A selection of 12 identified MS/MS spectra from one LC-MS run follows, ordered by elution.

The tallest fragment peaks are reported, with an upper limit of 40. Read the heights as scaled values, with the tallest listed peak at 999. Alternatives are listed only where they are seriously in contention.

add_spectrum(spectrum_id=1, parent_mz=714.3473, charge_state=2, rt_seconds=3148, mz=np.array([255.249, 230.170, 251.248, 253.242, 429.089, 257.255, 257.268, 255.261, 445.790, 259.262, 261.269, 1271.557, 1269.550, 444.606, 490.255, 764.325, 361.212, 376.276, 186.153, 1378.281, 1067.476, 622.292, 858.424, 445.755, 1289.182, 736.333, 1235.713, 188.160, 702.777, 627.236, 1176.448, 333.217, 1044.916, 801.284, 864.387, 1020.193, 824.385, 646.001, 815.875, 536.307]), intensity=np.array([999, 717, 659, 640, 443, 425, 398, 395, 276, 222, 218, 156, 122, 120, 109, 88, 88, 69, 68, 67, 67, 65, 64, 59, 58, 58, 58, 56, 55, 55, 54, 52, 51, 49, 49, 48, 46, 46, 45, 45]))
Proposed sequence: [TMT6plex]-MEC[Carbamidomethyl]NQC[Carbamidomethyl]K[TMT6plex]
Assignment confidence: strong, 90%
Mods: a TMT 6/10/11-plex tag on the N-terminus, carbamidomethylation on C3, carbamidomethylation on C6 and a TMT 6/10/11-plex tag on K7 | Precursor mass error: +1.9 ppm | Explained intensity: 18%
Peak annotations:
cleaved tag 230.170
a1 333.217
b1 361.212
y1 376.276
b2 490.255
y2 536.307
a3 622.292
a4 736.333
b4 764.325
y6 1067.476

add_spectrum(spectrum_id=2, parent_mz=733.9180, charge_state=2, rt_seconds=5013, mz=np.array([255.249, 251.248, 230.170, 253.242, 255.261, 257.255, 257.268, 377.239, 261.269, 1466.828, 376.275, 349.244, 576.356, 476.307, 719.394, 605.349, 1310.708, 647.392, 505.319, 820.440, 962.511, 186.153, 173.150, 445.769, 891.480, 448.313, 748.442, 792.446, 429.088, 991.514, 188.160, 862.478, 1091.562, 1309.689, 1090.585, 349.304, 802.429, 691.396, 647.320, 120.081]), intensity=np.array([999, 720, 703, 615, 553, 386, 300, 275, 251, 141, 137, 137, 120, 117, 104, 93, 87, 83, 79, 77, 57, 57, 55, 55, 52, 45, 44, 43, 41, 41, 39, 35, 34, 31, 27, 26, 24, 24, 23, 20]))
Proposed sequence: [TMT6plex]-FVENTAAEK[TMT6plex]
Assignment confidence: very strong, 99%
Mods: a TMT 6/10/11-plex tag on the N-terminus and a TMT 6/10/11-plex tag on K9 | Precursor mass error: +2.2 ppm | Explained intensity: 37%
Peak annotations:
imm. F 120.081
cleaved tag 230.170
a1 349.244
y1 376.275
b1 377.239
a2 448.313
b2 476.307
y2 505.319
y3 576.356
b3 605.349
y4 647.392
a4 691.396
b4 719.394
y5 748.442
a5 792.446
b5-H2O 802.429
b5 820.440
y6 862.478
b6 891.480
b7 962.511
y7 991.514
y8 1090.585
b8 1091.562
parent 1466.828

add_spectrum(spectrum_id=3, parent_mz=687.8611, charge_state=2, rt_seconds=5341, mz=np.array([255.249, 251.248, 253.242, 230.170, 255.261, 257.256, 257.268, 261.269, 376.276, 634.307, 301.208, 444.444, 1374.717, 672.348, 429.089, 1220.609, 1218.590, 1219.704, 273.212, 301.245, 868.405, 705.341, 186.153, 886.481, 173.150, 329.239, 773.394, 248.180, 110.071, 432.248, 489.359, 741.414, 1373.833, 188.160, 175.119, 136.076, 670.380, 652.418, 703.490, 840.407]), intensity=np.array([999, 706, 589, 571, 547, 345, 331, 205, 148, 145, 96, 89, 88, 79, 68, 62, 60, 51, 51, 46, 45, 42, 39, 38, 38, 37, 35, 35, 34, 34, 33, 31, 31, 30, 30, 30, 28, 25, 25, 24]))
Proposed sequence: [TMT6plex]-AMSDAYMK[TMT6plex]
Assignment confidence: strong, 90%
Mods: a TMT 6/10/11-plex tag on the N-terminus and a TMT 6/10/11-plex tag on K8 | Precursor mass error: -0.9 ppm | Explained intensity: 22%
Peak annotations:
imm. Y 136.076
cleaved tag 230.170
a1 273.212
b1 301.208
y1 376.276
b2 432.248
b4 634.307
y3 670.380
b5 705.341
y4 741.414
a6 840.407
b6 868.405
parent 1374.717

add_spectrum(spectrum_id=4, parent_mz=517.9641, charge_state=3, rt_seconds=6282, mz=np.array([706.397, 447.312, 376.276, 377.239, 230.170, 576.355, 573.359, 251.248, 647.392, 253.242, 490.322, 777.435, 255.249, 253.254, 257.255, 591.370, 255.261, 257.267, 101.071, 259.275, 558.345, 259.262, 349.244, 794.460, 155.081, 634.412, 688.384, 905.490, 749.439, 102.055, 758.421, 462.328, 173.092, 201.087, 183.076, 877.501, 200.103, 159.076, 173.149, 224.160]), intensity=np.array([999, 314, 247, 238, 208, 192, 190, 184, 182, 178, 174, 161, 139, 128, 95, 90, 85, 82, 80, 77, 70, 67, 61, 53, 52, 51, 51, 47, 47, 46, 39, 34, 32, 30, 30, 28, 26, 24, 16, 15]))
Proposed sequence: [TMT6plex]-FLTDAQAEAK[TMT6plex]
Assignment confidence: very strong, 99%
Mods: a TMT 6/10/11-plex tag on the N-terminus and a TMT 6/10/11-plex tag on K10 | Precursor mass error: -0.3 ppm | Explained intensity: 75%
Peak annotations:
imm. Q 101.071
imm. E 102.055
AE-CO internal 173.092
AE-H2O internal 183.076
AQ internal 200.103
AE internal 201.087
y2 2+ 224.160
cleaved tag 230.170
a1 349.244
y1 376.276
b1 377.239
y2 447.312
a2 462.328
b2 490.322
y3-H2O 558.345
b3-H2O 573.359
y3 576.355
b3 591.370
y4 647.392
b4-H2O 688.384
b4 706.397
a5 749.439
y5-NH3 758.421
b5 777.435
a6 877.501
b6 905.490

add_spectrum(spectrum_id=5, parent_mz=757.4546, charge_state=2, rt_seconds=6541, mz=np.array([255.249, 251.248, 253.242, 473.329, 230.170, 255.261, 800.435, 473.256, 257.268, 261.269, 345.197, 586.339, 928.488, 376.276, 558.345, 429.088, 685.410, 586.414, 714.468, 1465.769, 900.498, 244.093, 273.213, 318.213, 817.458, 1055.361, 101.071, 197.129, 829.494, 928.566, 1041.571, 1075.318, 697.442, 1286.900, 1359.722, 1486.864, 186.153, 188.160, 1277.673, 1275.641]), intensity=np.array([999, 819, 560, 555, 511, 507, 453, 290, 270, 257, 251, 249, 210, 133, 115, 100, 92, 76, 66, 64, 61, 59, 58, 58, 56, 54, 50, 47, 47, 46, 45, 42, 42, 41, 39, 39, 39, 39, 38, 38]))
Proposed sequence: [TMT6plex]-DQLVDQLPK[TMT6plex]
Assignment confidence: very strong, 99%
Mods: a TMT 6/10/11-plex tag on the N-terminus and a TMT 6/10/11-plex tag on K9 | Precursor mass error: +1.9 ppm | Explained intensity: 44%
Peak annotations:
imm. Q 101.071
cleaved tag 230.170
b1 345.197
y1 376.276
b2 473.256
y2 473.329
a3 558.345
b3 586.339
y3 586.414
b4 685.410
y4-NH3 697.442
y4 714.468
b5 800.435
y5 829.494
a6 900.498
b6 928.488
y6 928.566
b7 1041.571

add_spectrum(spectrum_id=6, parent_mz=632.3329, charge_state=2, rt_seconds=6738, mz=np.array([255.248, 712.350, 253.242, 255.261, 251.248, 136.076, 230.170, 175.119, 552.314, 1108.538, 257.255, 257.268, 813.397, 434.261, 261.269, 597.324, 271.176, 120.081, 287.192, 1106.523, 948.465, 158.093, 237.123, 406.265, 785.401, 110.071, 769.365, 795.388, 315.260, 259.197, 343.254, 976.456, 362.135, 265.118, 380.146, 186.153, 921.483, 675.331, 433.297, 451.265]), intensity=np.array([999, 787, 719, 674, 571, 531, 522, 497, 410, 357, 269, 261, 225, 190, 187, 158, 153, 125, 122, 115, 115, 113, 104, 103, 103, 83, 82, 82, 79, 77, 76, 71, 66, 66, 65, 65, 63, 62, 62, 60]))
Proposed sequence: [TMT6plex]-GFYDTYLR
Assignment confidence: very strong, 99%
Mods: a TMT 6/10/11-plex tag on the N-terminus | Precursor mass error: +1.1 ppm | Explained intensity: 48%
Peak annotations:
imm. F 120.081
imm. Y 136.076
y1-NH3 158.093
y1 175.119
cleaved tag 230.170
a1 259.197
y2-NH3 271.176
b1 287.192
YDT-H2O internal 362.135
YDT internal 380.146
a2 406.265
b2 434.261
y3 451.265
y4 552.314
b3 597.324
b4 712.350
a5 785.401
b5-H2O 795.388
b5 813.397
a6 948.465
b6 976.456

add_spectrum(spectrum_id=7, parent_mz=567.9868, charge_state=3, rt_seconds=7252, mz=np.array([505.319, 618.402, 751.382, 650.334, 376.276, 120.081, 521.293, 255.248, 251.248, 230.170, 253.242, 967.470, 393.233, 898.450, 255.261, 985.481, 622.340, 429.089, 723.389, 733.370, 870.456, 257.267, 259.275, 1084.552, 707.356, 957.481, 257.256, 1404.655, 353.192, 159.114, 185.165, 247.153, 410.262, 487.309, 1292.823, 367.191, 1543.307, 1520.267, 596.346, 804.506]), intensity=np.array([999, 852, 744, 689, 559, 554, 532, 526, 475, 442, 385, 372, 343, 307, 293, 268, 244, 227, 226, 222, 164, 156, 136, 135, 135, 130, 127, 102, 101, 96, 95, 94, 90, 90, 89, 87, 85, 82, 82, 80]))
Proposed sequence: [TMT6plex]-YQETFSVIEK[TMT6plex]
Assignment confidence: very strong, 99%
Mods: a TMT 6/10/11-plex tag on the N-terminus and a TMT 6/10/11-plex tag on K10 | Precursor mass error: -0.3 ppm | Explained intensity: 69%
Peak annotations:
imm. F 120.081
cleaved tag 230.170
y1 376.276
b1 393.233
y2-H2O 487.309
y2 505.319
b2 521.293
y3 618.402
a3 622.340
b3 650.334
a4 723.389
b4-H2O 733.370
b4 751.382
y5 804.506
a5 870.456
b5 898.450
b6-H2O 967.470
b6 985.481
b7 1084.552

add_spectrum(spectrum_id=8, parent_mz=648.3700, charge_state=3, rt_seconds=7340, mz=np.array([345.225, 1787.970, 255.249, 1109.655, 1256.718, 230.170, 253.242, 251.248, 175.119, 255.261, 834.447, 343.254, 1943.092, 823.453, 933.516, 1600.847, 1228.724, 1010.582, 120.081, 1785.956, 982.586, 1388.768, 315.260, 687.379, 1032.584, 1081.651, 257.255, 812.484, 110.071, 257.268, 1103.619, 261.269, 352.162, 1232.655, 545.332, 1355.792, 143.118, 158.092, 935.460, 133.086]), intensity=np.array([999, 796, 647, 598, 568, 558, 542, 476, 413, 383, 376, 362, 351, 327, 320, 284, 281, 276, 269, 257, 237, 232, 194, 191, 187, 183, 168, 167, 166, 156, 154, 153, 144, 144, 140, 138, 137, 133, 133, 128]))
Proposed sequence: [TMT6plex]-LPDREAVVFVQDGIR
Assignment confidence: very strong, 99%
Mods: a TMT 6/10/11-plex tag on the N-terminus | Precursor mass error: +2.2 ppm | Explained intensity: 63%
Peak annotations:
imm. F 120.081
y1-NH3 158.092
y1 175.119
cleaved tag 230.170
a1 315.260
b1 343.254
y3 345.225
y6 687.379
b5-NH3 823.453
y7 834.447
y8 933.516
a7 982.586
b7 1010.582
y9 1032.584
a8 1081.651
y10 1103.619
b8 1109.655
a9 1228.724
y11 1232.655
b9 1256.718
b10 1355.792
y12 1388.768
y14 1600.847
parent 1943.092

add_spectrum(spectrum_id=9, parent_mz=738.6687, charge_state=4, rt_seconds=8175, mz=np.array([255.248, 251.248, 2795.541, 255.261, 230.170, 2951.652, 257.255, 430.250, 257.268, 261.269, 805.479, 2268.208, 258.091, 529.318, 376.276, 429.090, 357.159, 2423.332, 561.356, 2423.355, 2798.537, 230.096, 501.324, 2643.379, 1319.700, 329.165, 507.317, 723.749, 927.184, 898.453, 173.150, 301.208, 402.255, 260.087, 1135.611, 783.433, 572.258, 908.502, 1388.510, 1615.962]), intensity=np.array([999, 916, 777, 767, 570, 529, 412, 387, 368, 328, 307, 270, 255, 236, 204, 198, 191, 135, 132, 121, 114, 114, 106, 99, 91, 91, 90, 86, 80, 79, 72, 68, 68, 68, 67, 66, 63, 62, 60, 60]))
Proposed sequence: [TMT6plex]-AEVPGLADK[TMT6plex]K[TMT6plex]EEVDEFMK[TMT6plex]
Assignment confidence: strong, 90%
Mods: a TMT 6/10/11-plex tag on the N-terminus, a TMT 6/10/11-plex tag on K9, a TMT 6/10/11-plex tag on K10 and a TMT 6/10/11-plex tag on K18 | Precursor mass error: -1.4 ppm | Explained intensity: 27%
Peak annotations:
cleaved tag 230.170
b1 301.208
y1 376.276
a2 402.255
b2 430.250
a3 501.324
y2 507.317
b3 529.318
b14 3+ 723.749
y4 783.433
y5 898.453
y15 2423.355
parent 2951.652

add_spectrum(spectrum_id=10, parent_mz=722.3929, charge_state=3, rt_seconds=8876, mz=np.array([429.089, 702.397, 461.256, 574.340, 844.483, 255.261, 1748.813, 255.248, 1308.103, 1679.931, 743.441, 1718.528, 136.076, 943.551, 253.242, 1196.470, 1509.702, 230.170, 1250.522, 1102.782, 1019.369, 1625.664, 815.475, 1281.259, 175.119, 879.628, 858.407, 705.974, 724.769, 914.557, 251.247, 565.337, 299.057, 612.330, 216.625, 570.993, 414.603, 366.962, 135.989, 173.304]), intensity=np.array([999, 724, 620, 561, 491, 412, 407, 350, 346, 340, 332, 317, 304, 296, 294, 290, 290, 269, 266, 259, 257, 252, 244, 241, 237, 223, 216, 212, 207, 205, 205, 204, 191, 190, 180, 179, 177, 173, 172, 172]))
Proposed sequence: [TMT6plex]-GSSLQLEYDVTAPSSLLR
Assignment confidence: strong, 90%
Mods: a TMT 6/10/11-plex tag on the N-terminus | Precursor mass error: -0.5 ppm | Explained intensity: 33%
Peak annotations:
imm. Y 136.076
y1 175.119
cleaved tag 230.170
b3 461.256
b4 574.340
b5 702.397
y7 743.441
b6 815.475
y8 844.483
y9 943.551

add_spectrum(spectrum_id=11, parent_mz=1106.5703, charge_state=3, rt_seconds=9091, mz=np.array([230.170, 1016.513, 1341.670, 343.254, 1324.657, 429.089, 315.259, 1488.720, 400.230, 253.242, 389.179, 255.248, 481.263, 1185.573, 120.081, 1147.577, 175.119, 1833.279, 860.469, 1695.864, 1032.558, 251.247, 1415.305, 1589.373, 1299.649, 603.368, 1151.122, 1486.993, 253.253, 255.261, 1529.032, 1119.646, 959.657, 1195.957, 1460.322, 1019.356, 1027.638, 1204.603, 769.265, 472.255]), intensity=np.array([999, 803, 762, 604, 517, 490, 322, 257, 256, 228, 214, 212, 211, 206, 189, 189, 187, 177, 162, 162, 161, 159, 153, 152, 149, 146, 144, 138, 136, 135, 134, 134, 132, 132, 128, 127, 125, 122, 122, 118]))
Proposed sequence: [TMT6plex]-LPYQETADGLDAAFVGVPIDTGTSNRPGAR
Assignment confidence: strong, 90%
Mods: a TMT 6/10/11-plex tag on the N-terminus | Precursor mass error: -0.0 ppm | Explained intensity: 57%
Peak annotations:
imm. F 120.081
y1 175.119
cleaved tag 230.170
a1 315.259
b1 343.254
PYQ internal 389.179
y4 400.230
b3 603.368
b5 860.469
y10 1016.513
b7 1032.558
b8 1147.577
b9 1204.603
y13-NH3 1324.657
y13 1341.670

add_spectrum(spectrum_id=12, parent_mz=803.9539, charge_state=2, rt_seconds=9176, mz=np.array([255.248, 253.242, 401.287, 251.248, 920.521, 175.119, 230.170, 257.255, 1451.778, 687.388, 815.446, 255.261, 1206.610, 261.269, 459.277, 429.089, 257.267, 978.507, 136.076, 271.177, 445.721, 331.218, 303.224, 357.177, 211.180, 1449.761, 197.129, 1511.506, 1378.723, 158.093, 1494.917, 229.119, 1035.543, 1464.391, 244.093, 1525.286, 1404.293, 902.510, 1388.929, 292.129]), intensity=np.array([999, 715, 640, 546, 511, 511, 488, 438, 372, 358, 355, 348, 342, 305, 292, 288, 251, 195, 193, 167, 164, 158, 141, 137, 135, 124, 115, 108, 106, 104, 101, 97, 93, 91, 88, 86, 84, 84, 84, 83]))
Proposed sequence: [TMT6plex]-TQIDQYIDLIR
Assignment confidence: very strong, 99%
Mods: a TMT 6/10/11-plex tag on the N-terminus | Precursor mass error: +0.2 ppm | Explained intensity: 42%
Peak annotations:
imm. Y 136.076
y1-NH3 158.093
y1 175.119
cleaved tag 230.170
y2-NH3 271.177
a1 303.224
b1 331.218
QID internal 357.177
y3 401.287
b2 459.277
b4 687.388
b5 815.446
y7-H2O 902.510
y7 920.521
b6 978.507
y8 1035.543

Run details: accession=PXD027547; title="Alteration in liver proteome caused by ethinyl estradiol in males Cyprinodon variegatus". Species: Cyprinodon variegatus. The sample: run type: fraction series; material: liver; sex: male; TMT mix: 5 ethinyl estradiol 100 ng/L pools and 5 solvent control (DMSO) pools; time: 7 days exposure. Protein cleavage by trypsin. Mass spectrometer: LTQ Orbitrap Elite.